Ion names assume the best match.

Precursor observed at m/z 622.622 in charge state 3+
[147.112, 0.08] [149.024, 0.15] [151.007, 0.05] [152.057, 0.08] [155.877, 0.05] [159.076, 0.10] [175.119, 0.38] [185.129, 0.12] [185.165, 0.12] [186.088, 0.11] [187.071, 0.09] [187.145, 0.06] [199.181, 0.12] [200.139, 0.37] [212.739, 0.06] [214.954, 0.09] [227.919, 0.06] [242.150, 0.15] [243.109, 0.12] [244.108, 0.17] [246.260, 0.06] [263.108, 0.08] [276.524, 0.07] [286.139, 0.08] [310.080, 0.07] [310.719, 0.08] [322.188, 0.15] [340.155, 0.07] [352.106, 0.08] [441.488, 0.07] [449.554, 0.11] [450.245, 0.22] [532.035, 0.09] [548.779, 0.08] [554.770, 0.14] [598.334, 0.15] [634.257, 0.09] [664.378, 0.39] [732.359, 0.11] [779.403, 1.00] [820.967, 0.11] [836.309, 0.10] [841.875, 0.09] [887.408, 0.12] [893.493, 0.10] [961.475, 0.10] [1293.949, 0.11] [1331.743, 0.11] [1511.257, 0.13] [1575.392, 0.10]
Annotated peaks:
| m/z | ion |
|---|---|
| 175.119 | y1 +R |
| 322.188 | y2 +F |
| 450.245 | y3 +Q |
| 664.378 | y5 +TL |
| 779.403 | y6 +D |
| 243.109 | b2 +NQ |
Proposed peptide: NQGEEEGTEIDTLQFR - highly likely, 90%
Modifications: none
Chemical formula: C77H120N22O32
Explained intensity: 33%
Bond coverage: 6 of 15
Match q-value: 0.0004
Observed mass: 1864.844 Da

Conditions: Sampled organism(s): Mus musculus. Experimental condition: material: RNA pull-down eluate from differentiated neuronal cell lysate; extract: desthiobiotinylated RNA affinity purification. Enzymatic digestion was performed using trypsin. What were the spectra measured on? Q Exactive HF. These are deconvoluted peaks, so an ion of higher charge, the precursor included, can appear at its 1+ m/z.